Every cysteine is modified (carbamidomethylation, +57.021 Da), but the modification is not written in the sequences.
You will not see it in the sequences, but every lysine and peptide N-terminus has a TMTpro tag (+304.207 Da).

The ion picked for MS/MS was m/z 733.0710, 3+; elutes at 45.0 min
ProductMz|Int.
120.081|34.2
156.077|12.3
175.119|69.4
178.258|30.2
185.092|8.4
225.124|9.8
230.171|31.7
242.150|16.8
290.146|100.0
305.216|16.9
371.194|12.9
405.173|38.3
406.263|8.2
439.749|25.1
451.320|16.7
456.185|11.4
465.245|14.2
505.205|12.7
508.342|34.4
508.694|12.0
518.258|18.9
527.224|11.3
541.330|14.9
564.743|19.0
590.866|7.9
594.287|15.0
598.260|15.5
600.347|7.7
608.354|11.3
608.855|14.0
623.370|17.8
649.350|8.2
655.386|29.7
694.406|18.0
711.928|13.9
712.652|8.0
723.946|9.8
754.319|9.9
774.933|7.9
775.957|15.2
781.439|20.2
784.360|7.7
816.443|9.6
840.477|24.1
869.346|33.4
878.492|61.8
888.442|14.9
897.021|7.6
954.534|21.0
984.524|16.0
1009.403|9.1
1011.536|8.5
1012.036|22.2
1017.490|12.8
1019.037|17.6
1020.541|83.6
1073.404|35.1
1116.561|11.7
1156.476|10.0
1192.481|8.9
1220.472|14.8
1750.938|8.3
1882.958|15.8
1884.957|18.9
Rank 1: TNEKVELQELN[Deamidated]DR
Match probability: 99%
Calculated monoisotopic mass: 2196.1883 Da
Precursor mass error: +1.3 ppm
Observed mass: 2196.191 Da
Residues the ladder does not order: N2-E3
Annotated peaks: 175.119 y1 +R, 290.146 y2 +D, 405.173 y3 +N[Deamidated], 518.258 y4 +L, 888.442 y7 +LQE, 1017.490 y8 +E, 1116.561 y9 +V, 774.933 y10^2 +K, 406.263 b1 +T, 649.350 b3 +NE, 541.330 b4^2 +K, 590.866 b5^2 +V, 655.386 b6^2 +E, 711.928 b7^2 +L, 775.957 b8^2 +Q, 840.477 b9^2 +E, 897.021 b10^2 +L, 954.534 b11^2 +N[Deamidated], 371.194 int. ELQ, 305.216 whole tag

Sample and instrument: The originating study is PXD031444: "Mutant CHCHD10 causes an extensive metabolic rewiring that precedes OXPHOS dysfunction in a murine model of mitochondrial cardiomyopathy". The sample originates from Mus musculus. Sample conditions: material: heart. The peptides result from digestion with trypsin. Acquired on Orbitrap Fusion Lumos with HCD.